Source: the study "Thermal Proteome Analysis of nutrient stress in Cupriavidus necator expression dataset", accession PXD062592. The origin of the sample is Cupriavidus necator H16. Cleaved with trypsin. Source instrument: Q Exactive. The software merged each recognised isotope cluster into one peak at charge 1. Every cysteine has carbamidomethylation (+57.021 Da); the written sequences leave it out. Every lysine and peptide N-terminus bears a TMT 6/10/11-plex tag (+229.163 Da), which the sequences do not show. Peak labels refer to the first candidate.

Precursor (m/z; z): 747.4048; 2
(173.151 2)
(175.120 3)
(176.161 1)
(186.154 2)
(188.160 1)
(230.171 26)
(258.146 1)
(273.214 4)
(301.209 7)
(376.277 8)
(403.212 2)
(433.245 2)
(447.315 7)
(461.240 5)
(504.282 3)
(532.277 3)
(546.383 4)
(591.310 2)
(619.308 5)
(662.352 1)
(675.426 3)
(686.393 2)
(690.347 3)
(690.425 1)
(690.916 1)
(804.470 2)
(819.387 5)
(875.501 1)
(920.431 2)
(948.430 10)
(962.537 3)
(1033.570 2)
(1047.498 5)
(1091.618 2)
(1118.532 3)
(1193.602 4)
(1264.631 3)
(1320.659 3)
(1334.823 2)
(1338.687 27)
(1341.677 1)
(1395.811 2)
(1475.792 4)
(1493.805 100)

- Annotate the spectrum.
  376.277 -> y(1), 447.315 -> y(2), 546.383 -> y(3), 675.426 -> y(4), 804.470 -> y(5), 875.501 -> y(6), 962.537 -> y(7), 1033.570 -> y(8), 1193.602 -> y(9), 301.209 -> b(1), 461.240 -> b(2), 532.277 -> b(3), 619.308 -> b(4), 690.347 -> b(5), 819.387 -> b(6), 948.430 -> b(7), 1047.498 -> b(8), 1118.532 -> b(9), 273.214 -> a(1), 433.245 -> a(2), 504.282 -> a(3), 591.310 -> a(4), 662.352 -> a(5), 920.431 -> a(7), 1493.805 -> precursor, 230.171 -> tag ion

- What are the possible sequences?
  1) ACASAEEVAK - 0.99

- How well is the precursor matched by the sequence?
  Expected m/z 747.4053; deviation -0.7 ppm.

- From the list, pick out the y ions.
  y1, y2, y3, y4, y5, y6, y7, y8 and y9.